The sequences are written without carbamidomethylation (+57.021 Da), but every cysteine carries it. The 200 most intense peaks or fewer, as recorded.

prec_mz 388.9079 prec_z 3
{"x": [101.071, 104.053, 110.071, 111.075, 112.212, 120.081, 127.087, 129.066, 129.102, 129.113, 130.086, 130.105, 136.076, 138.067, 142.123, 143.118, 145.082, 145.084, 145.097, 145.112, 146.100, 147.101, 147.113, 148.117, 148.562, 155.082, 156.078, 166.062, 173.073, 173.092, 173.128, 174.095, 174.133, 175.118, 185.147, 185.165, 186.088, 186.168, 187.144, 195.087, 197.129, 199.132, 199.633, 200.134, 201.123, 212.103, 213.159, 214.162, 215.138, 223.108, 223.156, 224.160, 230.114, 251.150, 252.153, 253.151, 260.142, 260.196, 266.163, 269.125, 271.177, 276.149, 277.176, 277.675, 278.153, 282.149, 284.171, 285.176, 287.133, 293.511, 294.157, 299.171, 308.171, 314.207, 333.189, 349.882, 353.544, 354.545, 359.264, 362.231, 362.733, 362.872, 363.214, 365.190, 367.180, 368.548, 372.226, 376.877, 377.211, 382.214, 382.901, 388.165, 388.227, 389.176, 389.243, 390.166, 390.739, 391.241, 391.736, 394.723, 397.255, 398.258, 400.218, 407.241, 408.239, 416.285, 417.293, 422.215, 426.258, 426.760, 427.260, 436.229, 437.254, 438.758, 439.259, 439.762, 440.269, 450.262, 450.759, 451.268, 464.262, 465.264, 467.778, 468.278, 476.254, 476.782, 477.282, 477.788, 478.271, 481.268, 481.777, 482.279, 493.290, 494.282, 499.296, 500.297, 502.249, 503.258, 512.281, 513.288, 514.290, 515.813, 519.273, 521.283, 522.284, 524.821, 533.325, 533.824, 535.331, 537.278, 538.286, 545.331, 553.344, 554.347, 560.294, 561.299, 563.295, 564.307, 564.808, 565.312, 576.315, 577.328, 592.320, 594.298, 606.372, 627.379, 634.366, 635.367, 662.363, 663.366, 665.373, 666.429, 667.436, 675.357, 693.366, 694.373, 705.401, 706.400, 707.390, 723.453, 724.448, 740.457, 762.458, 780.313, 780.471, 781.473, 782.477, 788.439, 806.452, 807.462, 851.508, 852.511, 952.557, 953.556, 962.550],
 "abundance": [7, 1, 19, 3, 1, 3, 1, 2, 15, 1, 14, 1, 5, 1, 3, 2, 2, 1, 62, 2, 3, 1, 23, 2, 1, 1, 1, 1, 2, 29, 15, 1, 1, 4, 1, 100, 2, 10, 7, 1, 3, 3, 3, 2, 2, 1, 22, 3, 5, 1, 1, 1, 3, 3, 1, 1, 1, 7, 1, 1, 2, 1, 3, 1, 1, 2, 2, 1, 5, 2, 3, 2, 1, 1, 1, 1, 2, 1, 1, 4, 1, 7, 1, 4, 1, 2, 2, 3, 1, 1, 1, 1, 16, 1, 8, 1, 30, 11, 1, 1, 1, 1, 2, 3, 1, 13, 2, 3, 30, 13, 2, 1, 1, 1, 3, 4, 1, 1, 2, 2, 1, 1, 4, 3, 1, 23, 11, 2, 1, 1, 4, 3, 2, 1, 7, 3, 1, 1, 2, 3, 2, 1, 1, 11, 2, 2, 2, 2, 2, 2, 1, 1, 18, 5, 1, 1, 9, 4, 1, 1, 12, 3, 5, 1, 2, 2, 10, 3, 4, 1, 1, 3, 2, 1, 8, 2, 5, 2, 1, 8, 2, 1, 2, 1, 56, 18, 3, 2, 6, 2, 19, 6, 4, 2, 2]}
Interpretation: VITAGGIHGVIK, 0.99
Theoretical neutral mass: 1163.7026 Da
Precursor error: -0.7 ppm
Taxon: Bacteroides intestinalis
Observed mass: 1163.702 Da
Stretches of unproven order: none
Peak identities: {"101.071": "int. AG-CO", "110.071": "imm. H", "111.075": "imm. H iso1", "129.066": "int. AG", "129.102": "y1-H2O", "130.086": "y1-NH3", "130.105": "y1-H2O iso1", "145.097": "int. TA-CO", "146.100": "int. TA-CO iso1", "147.113": "y1", "148.117": "y1 iso1", "155.082": "int. TA-H2O", "173.092": "int. TA", "174.095": "int. TA iso1", "185.165": "a2", "186.088": "int. AGG", "186.168": "a2 iso1", "187.144": "int. IT-CO", "195.087": "int. HG", "197.129": "int. IT-H2O", "212.103": "int. TAG-H2O", "213.159": "b2", "214.162": "b2 iso1", "215.138": "int. IT", "223.156": "int. IH-CO", "230.114": "int. TAG", "251.150": "int. IH", "260.196": "y2", "277.176": "y5^2", "287.133": "int. TAGG", "294.157": "int. HGV", "299.171": "int. AGGI", "308.171": "int. GIH", "314.207": "b3", "359.264": "y3", "362.231": "y7^2", "362.733": "y7^2 iso1", "365.190": "int. GGIH", "382.901": "p-H2O^3", "390.739": "y8^2", "391.241": "y8^2 iso1", "394.723": "b9-H2O^2", "407.241": "int. IHGV", "416.285": "y4", "426.258": "y9^2", "426.760": "y9^2 iso1", "427.260": "y9^2 iso2", "467.778": "y10-H2O^2", "468.278": "y10-H2O^2 iso1", "476.782": "y10^2", "477.282": "y10^2 iso1", "533.325": "y11^2", "533.824": "y11^2 iso1", "553.344": "y5", "554.347": "y5 iso1", "666.429": "y6", "667.436": "y6 iso1", "723.453": "y7", "780.471": "y8", "781.473": "y8 iso1", "782.477": "y8 iso2", "788.439": "b9-H2O", "806.452": "b9", "807.462": "b9 iso1", "851.508": "y9", "852.511": "y9 iso1", "952.557": "y10", "953.556": "y10 iso1"}

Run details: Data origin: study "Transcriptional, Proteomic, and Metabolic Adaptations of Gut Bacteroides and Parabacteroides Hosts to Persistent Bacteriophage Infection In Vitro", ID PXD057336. The sample was digested using trypsin. Mass spectrometer: Orbitrap Exploris 480. Fragmentation method: HCD.